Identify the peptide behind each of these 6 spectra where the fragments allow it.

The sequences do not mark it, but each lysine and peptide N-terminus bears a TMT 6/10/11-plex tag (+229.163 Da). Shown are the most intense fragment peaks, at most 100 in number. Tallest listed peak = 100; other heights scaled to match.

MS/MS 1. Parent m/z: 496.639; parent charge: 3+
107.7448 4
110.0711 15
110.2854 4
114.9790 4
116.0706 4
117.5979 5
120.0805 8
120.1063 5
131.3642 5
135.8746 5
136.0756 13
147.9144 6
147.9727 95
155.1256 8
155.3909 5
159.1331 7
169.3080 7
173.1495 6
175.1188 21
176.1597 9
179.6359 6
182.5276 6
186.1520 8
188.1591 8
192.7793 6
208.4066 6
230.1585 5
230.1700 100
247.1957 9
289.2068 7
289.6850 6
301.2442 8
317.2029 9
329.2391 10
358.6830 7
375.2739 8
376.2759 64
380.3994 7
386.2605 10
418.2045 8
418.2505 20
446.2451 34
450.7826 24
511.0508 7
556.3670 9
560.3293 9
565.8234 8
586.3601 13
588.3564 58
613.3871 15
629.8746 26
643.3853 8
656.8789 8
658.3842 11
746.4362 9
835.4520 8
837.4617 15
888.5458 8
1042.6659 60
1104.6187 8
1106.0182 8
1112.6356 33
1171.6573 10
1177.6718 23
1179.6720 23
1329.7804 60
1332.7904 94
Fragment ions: 230.1700 [cleaved tag], 289.2068 [a1], 317.2029 [b1], 376.2759 [y1], 418.2505 [a2], 446.2451 [b2], 450.7826 [b4²⁺], 586.3601 [y6²⁺], 588.3564 [y3], 1042.6659 [y5], 1112.6356 [b6]
Ranking:
* SEPKPDK: 0.30
* something unlisted: 0.70

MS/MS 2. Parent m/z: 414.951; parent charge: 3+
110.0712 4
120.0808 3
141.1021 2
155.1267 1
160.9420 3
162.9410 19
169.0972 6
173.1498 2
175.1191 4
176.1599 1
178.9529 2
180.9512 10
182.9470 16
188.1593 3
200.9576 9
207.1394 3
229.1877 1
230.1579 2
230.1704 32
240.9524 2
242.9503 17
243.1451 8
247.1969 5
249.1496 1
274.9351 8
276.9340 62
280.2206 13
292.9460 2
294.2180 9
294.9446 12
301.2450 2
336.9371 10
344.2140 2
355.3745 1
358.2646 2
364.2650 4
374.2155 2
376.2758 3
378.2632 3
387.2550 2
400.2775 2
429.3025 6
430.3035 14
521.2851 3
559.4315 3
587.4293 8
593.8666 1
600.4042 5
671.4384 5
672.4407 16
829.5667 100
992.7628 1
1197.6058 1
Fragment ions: none
Ranking: no reliable match

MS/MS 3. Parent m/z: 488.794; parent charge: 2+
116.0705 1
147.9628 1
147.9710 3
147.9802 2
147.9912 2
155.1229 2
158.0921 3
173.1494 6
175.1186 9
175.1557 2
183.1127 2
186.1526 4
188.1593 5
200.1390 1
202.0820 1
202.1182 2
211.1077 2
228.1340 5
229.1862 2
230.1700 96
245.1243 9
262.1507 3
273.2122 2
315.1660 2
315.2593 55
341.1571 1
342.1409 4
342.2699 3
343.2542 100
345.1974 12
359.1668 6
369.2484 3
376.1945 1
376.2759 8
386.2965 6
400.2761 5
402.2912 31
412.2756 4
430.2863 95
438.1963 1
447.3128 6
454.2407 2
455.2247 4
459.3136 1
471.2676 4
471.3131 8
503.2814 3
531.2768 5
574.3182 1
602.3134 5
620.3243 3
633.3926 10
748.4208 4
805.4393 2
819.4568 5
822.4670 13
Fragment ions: none
Ranking: no peptide assigned

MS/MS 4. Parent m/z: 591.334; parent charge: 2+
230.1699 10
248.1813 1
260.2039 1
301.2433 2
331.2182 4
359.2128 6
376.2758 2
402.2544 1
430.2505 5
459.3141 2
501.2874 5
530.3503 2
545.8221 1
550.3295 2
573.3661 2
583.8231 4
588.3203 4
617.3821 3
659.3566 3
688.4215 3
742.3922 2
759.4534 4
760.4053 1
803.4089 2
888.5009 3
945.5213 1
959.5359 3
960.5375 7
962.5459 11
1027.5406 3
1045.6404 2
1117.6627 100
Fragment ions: 230.1699 [cleaved tag], 331.2182 [a1], 359.2128 [b1], 376.2758 [y1], 402.2544 [a2], 430.2505 [b2], 459.3141 [y2-CH4SO], 501.2874 [b3], 530.3503 [y3-CH4SO], 588.3203 [b4], 617.3821 [y4-CH4SO], 659.3566 [b5], 688.4215 [y5-CH4SO], 742.3922 [b6-CH4SO], 759.4534 [y6-CH4SO]
Ranking:
* EAASAM(ox)K: 0.90
Modified residues: oxidation on M6
Order not shown by the fragments: none

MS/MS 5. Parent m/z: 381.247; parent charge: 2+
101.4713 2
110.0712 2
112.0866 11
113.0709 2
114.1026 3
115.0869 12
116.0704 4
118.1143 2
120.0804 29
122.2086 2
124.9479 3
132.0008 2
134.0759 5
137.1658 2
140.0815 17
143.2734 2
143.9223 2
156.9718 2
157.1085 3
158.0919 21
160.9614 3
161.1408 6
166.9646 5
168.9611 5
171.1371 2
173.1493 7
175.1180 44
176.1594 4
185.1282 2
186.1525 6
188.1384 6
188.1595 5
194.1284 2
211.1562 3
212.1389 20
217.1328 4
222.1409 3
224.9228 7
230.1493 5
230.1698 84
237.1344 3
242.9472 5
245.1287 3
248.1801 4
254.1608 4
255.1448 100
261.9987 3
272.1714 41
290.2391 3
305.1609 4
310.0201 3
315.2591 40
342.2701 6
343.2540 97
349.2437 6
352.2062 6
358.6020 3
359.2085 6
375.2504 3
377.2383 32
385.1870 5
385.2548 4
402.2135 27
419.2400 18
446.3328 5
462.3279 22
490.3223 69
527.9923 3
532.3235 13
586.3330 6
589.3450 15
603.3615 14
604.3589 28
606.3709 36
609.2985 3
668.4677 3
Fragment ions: none
Ranking: no reliable match

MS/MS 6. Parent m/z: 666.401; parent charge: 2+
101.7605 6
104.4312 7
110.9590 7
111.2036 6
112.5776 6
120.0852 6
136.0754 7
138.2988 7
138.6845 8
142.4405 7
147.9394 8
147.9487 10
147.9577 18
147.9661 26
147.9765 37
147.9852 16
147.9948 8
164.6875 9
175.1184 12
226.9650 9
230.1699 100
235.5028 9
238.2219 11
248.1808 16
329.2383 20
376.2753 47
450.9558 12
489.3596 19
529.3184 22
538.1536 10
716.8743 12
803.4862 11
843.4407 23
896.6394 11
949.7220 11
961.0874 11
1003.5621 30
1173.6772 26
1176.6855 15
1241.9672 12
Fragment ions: 230.1699 [cleaved tag], 329.2383 [b1], 376.2753 [y1], 489.3596 [y2], 529.3184 [b3], 803.4862 [y5], 843.4407 [b6], 1003.5621 [y7]
Ranking:
* VAEGQELK: 0.35
* something unlisted: 0.65

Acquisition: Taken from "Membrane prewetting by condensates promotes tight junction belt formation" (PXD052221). This one is from Canis lupus familiaris. Digestion protease: trypsin. The spectra were recorded on Orbitrap Fusion Lumos.